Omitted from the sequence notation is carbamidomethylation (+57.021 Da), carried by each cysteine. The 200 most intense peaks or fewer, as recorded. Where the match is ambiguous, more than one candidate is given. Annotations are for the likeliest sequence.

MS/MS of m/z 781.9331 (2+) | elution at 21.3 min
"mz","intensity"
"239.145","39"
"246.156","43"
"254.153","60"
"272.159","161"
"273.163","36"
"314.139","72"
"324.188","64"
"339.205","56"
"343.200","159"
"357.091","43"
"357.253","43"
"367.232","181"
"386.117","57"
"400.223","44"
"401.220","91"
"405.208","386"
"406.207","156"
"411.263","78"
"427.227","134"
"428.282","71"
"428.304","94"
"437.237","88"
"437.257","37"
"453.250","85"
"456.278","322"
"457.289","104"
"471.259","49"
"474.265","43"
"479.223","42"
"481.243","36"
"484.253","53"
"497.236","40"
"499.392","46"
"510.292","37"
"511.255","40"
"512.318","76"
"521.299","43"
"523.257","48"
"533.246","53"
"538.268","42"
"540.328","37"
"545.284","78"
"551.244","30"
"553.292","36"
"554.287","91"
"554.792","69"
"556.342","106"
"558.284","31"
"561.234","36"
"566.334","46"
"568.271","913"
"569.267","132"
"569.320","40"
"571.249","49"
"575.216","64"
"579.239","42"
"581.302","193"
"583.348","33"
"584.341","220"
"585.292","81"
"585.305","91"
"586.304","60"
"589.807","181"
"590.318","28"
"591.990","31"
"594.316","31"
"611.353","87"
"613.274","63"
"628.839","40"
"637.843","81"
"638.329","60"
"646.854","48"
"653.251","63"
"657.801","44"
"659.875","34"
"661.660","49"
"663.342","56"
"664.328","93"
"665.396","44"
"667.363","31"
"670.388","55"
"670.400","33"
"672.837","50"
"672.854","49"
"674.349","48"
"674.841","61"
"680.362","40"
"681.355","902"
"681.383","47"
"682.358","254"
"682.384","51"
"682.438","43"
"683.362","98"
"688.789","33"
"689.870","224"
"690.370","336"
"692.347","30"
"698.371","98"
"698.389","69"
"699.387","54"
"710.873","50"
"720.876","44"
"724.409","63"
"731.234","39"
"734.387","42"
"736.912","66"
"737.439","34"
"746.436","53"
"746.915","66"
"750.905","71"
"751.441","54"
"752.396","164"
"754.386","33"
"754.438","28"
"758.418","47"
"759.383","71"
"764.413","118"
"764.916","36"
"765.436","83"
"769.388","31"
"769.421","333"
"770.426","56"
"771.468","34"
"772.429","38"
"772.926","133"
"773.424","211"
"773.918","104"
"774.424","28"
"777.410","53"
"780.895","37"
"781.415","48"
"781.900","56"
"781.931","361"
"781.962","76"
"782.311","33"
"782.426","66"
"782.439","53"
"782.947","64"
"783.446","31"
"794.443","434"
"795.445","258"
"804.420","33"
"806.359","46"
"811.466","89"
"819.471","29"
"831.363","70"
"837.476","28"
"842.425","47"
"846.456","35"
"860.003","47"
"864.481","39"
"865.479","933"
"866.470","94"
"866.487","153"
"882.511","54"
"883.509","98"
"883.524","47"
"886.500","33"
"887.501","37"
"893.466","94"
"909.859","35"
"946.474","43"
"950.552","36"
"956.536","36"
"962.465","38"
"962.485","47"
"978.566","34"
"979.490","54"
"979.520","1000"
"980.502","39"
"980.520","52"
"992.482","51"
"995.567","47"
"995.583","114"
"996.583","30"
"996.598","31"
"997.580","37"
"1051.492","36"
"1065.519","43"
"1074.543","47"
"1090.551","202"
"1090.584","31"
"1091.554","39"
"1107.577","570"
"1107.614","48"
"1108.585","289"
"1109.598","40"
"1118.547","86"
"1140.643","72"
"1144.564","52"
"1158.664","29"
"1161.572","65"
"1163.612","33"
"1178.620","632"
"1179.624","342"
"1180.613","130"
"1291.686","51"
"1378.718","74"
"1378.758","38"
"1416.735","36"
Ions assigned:
405.208 y4+
568.271 y5+ +Y
681.355 y6+ +L
794.443 y7+ +L
865.479 y8+ +A
979.520 y9+ +N
1107.577 y10+ +Q
554.287 y10++
1178.620 y11+ +A
589.807 y11++
1291.686 y12+ +L
1378.718 y13+ +S
689.870 y13++
272.159 b3+ +ALS
456.278 b5+ +LA
584.341 b6+ +Q
698.389 b7+ +N
769.421 b8+ +A
882.511 b9+ +L
995.583 b10+ +L
1158.664 b11+ +Y
1416.735 b14+ +NGS
551.244 y5-NH3+
663.342 y6-H2O+
664.328 y6-NH3+
777.410 y7-NH3+
962.485 y9-NH3+
1090.551 y10-NH3+
545.284 y10-H2O++
1161.572 y11-NH3+
581.302 y11-NH3++
637.843 y12-NH3++
254.153 b3-H2O+
367.232 b4-H2O+
566.334 b6-H2O+
680.362 b7-H2O+
752.396 b8-NH3+
864.481 b9-H2O+
978.566 b10-NH3+
1140.643 b11-H2O+
556.342 a6+
670.388 a7+
772.926 precursor-H2O++
773.424 precursor-NH3++
781.931 precursor++
427.227 internal LAQN
273.163 b3+ isotope
554.792 y10++ isotope
682.358 y6+ isotope
683.362 y6+ 2nd isotope
690.370 y13++ isotope
699.387 b7+ isotope
770.426 b8+ isotope
782.426 precursor++ isotope
795.445 y7+ isotope
866.487 y8+ isotope
980.520 y9+ isotope
996.583 b10+ isotope
997.580 b10+ 2nd isotope
1091.554 y10-NH3+ isotope
1108.585 y10+ isotope
1109.598 y10+ 2nd isotope
1179.624 y11+ isotope
What it could be:
* ALSLAQNALLYNGSK [0.99]
PTMs: none | Bond coverage: 11 of 14 | Taxon: Pichia kluyveri | Residues the ladder does not order: A1-L2, N12-S14

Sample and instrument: The study covers Pichia kudriavzevii and Pichia kluyveri. Conditions of this sample: material: cells from culture; treatment: mono-culture. The digest was prepared with trypsin. Analysis was carried out on timsTOF Pro.